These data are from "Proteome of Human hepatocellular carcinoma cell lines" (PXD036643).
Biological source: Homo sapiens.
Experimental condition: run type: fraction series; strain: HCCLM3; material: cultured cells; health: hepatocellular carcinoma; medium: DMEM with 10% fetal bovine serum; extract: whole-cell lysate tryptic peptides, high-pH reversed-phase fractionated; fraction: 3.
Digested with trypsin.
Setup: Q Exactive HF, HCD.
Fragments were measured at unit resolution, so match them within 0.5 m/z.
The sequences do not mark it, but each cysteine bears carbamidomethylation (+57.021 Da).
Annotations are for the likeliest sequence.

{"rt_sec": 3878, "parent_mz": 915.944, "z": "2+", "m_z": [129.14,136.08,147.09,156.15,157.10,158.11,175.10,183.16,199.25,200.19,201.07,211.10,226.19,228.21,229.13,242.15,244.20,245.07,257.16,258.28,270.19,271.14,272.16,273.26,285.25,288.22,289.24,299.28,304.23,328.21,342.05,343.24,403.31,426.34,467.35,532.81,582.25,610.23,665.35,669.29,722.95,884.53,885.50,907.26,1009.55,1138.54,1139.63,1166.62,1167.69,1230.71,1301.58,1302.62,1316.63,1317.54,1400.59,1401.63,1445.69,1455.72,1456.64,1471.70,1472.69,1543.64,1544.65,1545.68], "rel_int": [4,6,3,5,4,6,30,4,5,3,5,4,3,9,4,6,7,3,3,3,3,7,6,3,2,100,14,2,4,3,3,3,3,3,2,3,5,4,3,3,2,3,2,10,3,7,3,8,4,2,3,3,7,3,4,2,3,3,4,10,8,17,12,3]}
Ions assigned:
  175.10 y1 +R
  288.22 y2 +L
  403.31 y3 +D
  665.35 y5 +YV
  228.21 b2 +VQ
  610.23 b6
  1166.62 b11
  1543.64 b14 +YVD
  158.11 y1-NH3
  270.19 y2-H2O
  271.14 y2-NH3
  211.10 b2-NH3
  582.25 a6
  669.29 a7
  1009.55 a10
  1138.54 a11
  1301.58 a12
  907.26 precursor-H2O²⁺
  136.08 immonium Y
  1167.69 b11 isotope
  1544.65 b14 isotope
Best hit: VQSGSESVIQEYVDLR with a sodium ion in place of a proton (+21.982 Da); the site is not settled (confidence 40%)
Observed mass: 1829.873 Da